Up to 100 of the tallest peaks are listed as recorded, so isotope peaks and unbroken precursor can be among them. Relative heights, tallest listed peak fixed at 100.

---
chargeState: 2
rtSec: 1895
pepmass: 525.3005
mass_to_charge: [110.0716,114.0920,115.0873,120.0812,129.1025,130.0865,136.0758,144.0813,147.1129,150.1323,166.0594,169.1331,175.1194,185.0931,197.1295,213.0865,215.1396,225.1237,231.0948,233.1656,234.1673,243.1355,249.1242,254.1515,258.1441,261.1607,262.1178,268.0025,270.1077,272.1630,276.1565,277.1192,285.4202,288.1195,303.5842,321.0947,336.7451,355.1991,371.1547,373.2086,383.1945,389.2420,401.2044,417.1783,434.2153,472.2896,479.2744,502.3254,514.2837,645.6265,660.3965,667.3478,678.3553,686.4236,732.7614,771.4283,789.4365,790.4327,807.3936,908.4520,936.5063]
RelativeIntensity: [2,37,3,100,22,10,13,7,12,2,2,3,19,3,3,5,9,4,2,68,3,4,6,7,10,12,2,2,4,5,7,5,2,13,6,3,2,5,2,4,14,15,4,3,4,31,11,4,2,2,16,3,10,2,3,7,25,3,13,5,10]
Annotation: {"120.0812": "Imm-F", "129.1025": "y1-H2O+", "130.0865": "y1-NH3+", "147.1129": "y1+", "197.1295": "internal-TI-H2O", "215.1396": "internal-TI", "225.1237": "internal-IE-H2O", "233.1656": "a2+", "234.1673": "a2+ isotope", "243.1355": "internal-IE", "249.1242": "internal-FE-CO", "254.1515": "internal-GTI-H2O", "258.1441": "y2-H2O+", "261.1607": "b2+", "270.1077": "internal-EGT-H2O", "272.1630": "internal-GTI", "276.1565": "y2+", "277.1192": "internal-FE", "288.1195": "internal-EGT", "389.2420": "y3+", "401.2044": "internal-EGTI", "502.3254": "y4+", "660.3965": "y6+", "771.4283": "y7-H2O+", "789.4365": "y7+", "790.4327": "y7+ isotope", "936.5063": "y8+"}
Rank 1: LFEGTIIEK (near certain)
Formula: C49H80N10O15
Error: +5.7 ppm
Share of listed intensity explained: 63%
Source protein: Large helicase-related protein (PF1504, Q8U0T0)
Location: 767-775
Protein's organism: Pyrococcus furiosus

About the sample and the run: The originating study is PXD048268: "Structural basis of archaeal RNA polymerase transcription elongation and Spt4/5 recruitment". The material is from Pyrococcus furiosus. The sample: material: His-tag affinity eluate from cell lysate; genotype: His-tagged rpoD (RNA polymerase subunit D); treatment: pulldown bait: His-tagged RNA polymerase; time: 12 hours growth; medium: half-strength SME with yeast extract, peptone, pyruvate; setting: 95 °C, anaerobic. Cleavage enzyme: trypsin. MS instrument: Q Exactive HF.